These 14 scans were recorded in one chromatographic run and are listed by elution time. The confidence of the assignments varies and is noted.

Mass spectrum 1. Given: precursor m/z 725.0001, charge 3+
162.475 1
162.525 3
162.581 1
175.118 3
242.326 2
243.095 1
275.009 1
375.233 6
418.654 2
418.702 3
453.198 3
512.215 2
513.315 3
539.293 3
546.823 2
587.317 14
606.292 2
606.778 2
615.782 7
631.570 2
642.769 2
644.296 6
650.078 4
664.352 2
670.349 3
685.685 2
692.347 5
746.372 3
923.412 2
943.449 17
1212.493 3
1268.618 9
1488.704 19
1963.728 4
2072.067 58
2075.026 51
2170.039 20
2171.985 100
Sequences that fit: {"GRLPDSTSEPLDHT[+79.9663]PDISR": "90%"}
Peak assignments:
175.118: y1
375.233: y3
453.198: y7++
539.293: b5
587.317: y5
606.778: y10-H2O++
615.782: y10++
670.349: y6-H3PO4
692.347: parent-H3PO4+++
943.449: b9
1268.618: b12
1488.704: b14-H3PO4

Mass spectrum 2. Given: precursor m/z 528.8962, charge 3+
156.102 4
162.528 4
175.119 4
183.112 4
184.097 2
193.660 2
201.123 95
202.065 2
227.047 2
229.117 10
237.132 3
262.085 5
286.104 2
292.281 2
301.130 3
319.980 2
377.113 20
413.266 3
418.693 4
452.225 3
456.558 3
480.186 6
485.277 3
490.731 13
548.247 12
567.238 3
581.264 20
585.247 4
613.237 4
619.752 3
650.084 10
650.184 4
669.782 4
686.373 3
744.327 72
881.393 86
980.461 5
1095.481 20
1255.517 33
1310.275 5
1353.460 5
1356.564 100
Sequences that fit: {"DITC[+57.0215]DVHYENYR": "99%"}
Peak assignments:
175.119: y1
201.123: a2
229.117: b2
237.132: int(VH)
262.085: int(TC[+57.0215])
301.130: int(HY)
377.113: int(TC[+57.0215]D)
452.225: y3
490.731: y7++
548.247: y8++
567.238: b9++
581.264: y4
619.752: y9-NH3++
669.782: y10-H2O++
744.327: y5
881.393: y6
980.461: y7
1095.481: y8
1255.517: y9
1356.564: y10

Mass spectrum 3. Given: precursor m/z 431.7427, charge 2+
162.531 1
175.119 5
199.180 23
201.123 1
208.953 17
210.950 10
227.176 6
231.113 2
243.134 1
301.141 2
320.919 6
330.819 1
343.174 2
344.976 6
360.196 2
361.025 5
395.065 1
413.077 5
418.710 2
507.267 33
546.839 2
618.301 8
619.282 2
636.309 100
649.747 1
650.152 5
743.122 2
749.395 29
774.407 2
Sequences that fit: {"LLEFNAR": "99%"}
Peak assignments:
175.119: y1
199.180: a2
227.176: b2
243.134: int(LE)
343.174: y3-NH3
360.196: y3
507.267: y4
618.301: y5-H2O
619.282: y5-NH3
636.309: y5
749.395: y6

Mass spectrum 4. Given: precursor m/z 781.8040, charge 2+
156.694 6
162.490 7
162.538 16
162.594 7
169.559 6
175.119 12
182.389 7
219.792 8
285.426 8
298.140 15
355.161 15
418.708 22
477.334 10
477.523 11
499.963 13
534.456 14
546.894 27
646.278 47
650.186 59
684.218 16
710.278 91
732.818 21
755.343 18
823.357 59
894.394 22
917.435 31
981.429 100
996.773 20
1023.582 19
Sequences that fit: {"S[+79.9663]IDGESALGDTM[+15.9949]DR": "99%"}
Peak assignments:
175.119: y1
298.140: b3-H3PO4
355.161: b4-H3PO4
646.278: y6-CH4SO
710.278: y6
732.818: parent-H3PO4++
755.343: b8-H3PO4
823.357: y7
894.394: y8
917.435: y9-CH4SO
981.429: y9

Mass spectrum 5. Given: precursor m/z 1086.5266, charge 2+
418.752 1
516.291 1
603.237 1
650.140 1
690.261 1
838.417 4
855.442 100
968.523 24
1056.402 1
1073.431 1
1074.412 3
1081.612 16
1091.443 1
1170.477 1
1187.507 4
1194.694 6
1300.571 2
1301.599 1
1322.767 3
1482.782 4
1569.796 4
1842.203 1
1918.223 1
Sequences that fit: {"NTSDANSC[+57.0215]QIIIPQNQVNR": "90%"}
Peak assignments:
516.291: y4
603.237: b6
690.261: b7
838.417: y7-NH3
855.442: y7
968.523: y8
1073.431: b10-H2O
1074.412: b10-NH3
1081.612: y9
1091.443: b10
1187.507: b11-NH3
1194.694: y10
1300.571: b12-NH3
1322.767: y11
1482.782: y12

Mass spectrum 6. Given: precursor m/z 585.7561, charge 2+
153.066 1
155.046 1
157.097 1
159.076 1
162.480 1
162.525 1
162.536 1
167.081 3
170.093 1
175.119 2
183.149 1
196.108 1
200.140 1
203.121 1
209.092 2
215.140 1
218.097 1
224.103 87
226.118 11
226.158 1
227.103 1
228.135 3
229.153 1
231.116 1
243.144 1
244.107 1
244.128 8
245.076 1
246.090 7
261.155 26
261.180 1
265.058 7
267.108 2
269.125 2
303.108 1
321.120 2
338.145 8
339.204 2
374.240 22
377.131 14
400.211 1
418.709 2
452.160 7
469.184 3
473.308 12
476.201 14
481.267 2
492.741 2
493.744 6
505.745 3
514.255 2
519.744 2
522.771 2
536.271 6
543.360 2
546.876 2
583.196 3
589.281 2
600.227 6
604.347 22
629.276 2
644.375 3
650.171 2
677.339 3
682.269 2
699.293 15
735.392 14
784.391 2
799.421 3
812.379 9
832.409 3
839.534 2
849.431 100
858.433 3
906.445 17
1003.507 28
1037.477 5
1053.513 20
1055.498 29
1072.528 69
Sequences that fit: {"S[+79.9663]PGNMMVINK": "99%"}
Peak assignments:
167.081: b2-H3PO4
200.140: int(IN-CO)
203.121: int(MV-CO)
218.097: int(NM-CO)
224.103: b3-H3PO4
228.135: int(IN)
231.116: int(MV)
243.144: y2-H2O
244.128: y2-NH3
246.090: int(NM)
261.155: y2
265.058: b2
269.125: int(PGN)
338.145: b4-H3PO4
374.240: y3
377.131: int(NMM)
469.184: b5-H3PO4
473.308: y4
476.201: int(NMMV)
493.744: y9-NH3++
600.227: b6-H3PO4
604.347: y5
699.293: b7-H3PO4
735.392: y6
812.379: b8-H3PO4
832.409: y7-NH3
849.431: y7
906.445: y8
1003.507: y9

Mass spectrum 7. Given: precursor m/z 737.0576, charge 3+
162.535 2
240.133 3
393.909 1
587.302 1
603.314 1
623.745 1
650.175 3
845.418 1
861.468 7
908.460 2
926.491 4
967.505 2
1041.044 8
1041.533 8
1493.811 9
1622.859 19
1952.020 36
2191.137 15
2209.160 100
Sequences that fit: {"KETEVEEAAAIIAQRPSNPR": "90%"}
Peak assignments:
240.133: b2-H2O
587.302: b5
861.468: y16++
908.460: y8-NH3
967.505: y18-H2O++
1041.044: y19++
1493.811: y14
1622.859: y15
1952.020: y18
2209.160: parent

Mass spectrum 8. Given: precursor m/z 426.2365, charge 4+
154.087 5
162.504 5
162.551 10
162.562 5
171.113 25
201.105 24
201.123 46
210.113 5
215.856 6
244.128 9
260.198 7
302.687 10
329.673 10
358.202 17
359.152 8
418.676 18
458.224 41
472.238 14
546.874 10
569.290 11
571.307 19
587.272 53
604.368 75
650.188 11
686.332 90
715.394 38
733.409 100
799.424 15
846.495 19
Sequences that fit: {"GIDIKDDVLETDKLK": "90%"}
Peak assignments:
171.113: b2
244.128: int(KD)
260.198: y2
302.687: y5++
358.202: y6-H2O++
458.224: int(KDDV)
472.238: int(DIKD)
604.368: y5
715.394: y6-H2O
733.409: y6
846.495: y7

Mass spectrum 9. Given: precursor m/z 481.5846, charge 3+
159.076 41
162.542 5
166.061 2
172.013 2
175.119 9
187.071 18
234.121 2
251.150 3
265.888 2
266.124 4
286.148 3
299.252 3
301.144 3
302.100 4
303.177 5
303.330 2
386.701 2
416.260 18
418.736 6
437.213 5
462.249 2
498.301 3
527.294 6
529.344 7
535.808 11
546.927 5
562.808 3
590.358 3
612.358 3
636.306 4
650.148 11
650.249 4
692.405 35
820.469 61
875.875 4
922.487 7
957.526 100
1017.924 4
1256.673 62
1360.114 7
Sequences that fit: {"DADAIHQYLLQR": "99%"}
Peak assignments:
159.076: a2
175.119: y1
187.071: b2
251.150: int(IH)
266.124: int(HQ)
286.148: y2-NH3
302.100: b3
303.177: y2
416.260: y3
437.213: int(DAIH)
527.294: y8-NH3++
529.344: y4
535.808: y8++
562.808: y9-NH3++
692.405: y5
820.469: y6
957.526: y7
1256.673: y10

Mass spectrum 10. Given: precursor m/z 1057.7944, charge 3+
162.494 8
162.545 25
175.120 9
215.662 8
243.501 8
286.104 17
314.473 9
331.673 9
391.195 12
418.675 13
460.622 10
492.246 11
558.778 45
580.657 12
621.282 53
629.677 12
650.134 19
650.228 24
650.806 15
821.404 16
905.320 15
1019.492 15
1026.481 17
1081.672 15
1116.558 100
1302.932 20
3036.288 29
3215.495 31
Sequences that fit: {"TDSAPC[+57.0215]APLIETQSDSTNS[+79.9663]PPTTVETSER": "30%", "TDSAPC[+57.0215]APLIETQSDS[+79.9663]TNSPPTTVETSER": "15%", "TDSAPC[+57.0215]APLIETQS[+79.9663]DSTNSPPTTVETSER": "10%", "TDSAPC[+57.0215]APLIETQSDST[+79.9663]NSPPTTVETSER": "10%"}
The fragments leave the site open.
Peak assignments (best match):
175.120: y1
286.104: b3-H2O
391.195: y3
492.246: y4
558.778: y10++
621.282: y5
821.404: y7
1019.492: y9
1026.481: b10
1116.558: y10

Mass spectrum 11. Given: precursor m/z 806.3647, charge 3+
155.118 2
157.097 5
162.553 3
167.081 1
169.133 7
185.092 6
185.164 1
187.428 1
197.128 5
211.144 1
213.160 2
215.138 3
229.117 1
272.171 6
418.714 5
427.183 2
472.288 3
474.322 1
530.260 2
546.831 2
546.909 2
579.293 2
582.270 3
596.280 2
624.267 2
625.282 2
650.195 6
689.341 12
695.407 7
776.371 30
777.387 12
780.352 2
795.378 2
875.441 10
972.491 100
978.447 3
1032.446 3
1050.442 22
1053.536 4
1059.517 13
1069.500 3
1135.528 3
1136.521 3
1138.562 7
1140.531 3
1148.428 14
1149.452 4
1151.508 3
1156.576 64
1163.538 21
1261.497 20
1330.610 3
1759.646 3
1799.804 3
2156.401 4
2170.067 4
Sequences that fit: {"S[+79.9663]IEDLHGDSNLPSPVSGC[+57.0215]SIPR": "70%", "SIEDLHGDS[+79.9663]NLPSPVSGC[+57.0215]SIPR": "15%"}
The fragments leave the site open.
Peak assignments (best match):
157.097: int(PS-CO)
167.081: int(PS-H2O)
169.133: int(PV-CO)
185.092: int(PS)
197.128: int(PV)
211.144: int(LP)
229.117: int(DL)
272.171: y2
427.183: b4-H3PO4
472.288: y4
530.260: y10++
582.270: b11-H3PO4++
689.341: y6
776.371: y7
875.441: y8
972.491: y9
1050.442: b10-H3PO4
1059.517: y10
1138.562: y11-H2O
1148.428: b10
1156.576: y11
1163.538: b11-H3PO4
1261.497: b11

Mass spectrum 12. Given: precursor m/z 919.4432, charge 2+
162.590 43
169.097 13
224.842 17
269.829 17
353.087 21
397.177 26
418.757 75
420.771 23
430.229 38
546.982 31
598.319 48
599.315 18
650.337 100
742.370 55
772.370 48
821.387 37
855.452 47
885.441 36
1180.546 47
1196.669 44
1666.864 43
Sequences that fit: {"AS[+79.9663]GQAFEVILGSPAPDAK": "90%"}
Peak assignments:
169.097: int(PA)
353.087: int(S[+79.9663]GQ)
397.177: b5-H3PO4
430.229: y4
598.319: y6
742.370: y8
772.370: b8-H3PO4
855.452: y9
885.441: b9-H3PO4

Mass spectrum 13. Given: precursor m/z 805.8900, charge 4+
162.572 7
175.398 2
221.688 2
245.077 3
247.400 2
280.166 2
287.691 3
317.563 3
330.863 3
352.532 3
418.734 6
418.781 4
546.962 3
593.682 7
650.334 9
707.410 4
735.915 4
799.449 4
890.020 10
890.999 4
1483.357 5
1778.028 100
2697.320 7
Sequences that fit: {"VAAAT[+79.9663]PEC[+57.0215]S[+79.9663]PTPTPPLGPAPLHVNLHLFR": "20%", "VAAATPEC[+57.0215]S[+79.9663]PT[+79.9663]PTPPLGPAPLHVNLHLFR": "15%", "VAAAT[+79.9663]PEC[+57.0215]SPT[+79.9663]PTPPLGPAPLHVNLHLFR": "10%", "VAAATPEC[+57.0215]S[+79.9663]PTPT[+79.9663]PPLGPAPLHVNLHLFR": "5%"}
The fragments leave the site open.
Peak assignments (best match):
707.410: y12++
735.915: y13++
799.449: y6
1778.028: y16

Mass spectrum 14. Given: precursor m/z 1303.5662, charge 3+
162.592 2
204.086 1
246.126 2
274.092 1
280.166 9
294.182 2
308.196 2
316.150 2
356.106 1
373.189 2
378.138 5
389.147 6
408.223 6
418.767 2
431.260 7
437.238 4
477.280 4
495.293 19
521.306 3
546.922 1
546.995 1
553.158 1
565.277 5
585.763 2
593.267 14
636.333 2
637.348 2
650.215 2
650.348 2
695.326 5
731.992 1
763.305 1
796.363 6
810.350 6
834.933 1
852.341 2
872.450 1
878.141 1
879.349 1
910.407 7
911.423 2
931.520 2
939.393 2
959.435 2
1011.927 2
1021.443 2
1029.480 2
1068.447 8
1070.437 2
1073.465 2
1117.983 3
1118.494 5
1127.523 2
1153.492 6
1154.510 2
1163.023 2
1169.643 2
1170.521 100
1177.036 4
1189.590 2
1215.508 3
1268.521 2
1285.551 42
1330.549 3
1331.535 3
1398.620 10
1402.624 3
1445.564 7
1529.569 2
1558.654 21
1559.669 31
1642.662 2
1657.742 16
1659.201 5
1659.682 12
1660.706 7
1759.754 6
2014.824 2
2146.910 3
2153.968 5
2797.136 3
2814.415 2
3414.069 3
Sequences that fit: {"SKS[+79.9663]PLPPLEEEDEEFDDTLVC[+57.0215]LDPYNC[+57.0215]DLNFK": "75%", "S[+79.9663]KSPLPPLEEEDEEFDDTLVC[+57.0215]LDPYNC[+57.0215]DLNFK": "25%"}
The fragments leave the site open.
Peak assignments (best match):
294.182: y2
308.196: int(PLP)
373.189: int(LVC[+57.0215])
378.138: int(S[+79.9663]PL)
389.147: int(C[+57.0215]LD)
408.223: y3
437.238: int(PPLE)
495.293: b5-H3PO4
521.306: y4
565.277: a5
585.763: y9++
593.267: b5
636.333: y5
695.326: int(PPLEEE)
763.305: int(PYNC[+57.0215]DL)
796.363: y6
910.407: y7
931.520: b9-H3PO4
1073.465: y8
1153.492: y9-NH3
1170.521: y9
1189.590: b11-H3PO4
1268.521: y10-NH3
1285.551: y10
1398.620: y11
1402.624: b12
1558.654: y12
1559.669: y12 isotope
1642.662: b14-H2O
1657.742: y13
1660.706: b14
2153.968: b19-H3PO4

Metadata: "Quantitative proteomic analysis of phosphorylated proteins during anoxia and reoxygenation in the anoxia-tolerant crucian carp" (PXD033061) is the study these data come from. Material from Carassius carassius was analysed. Conditions of this sample: material: brain; extract: phosphopeptides (TiO2 enrichment). Digest: trypsin. Instrument used: Q Exactive.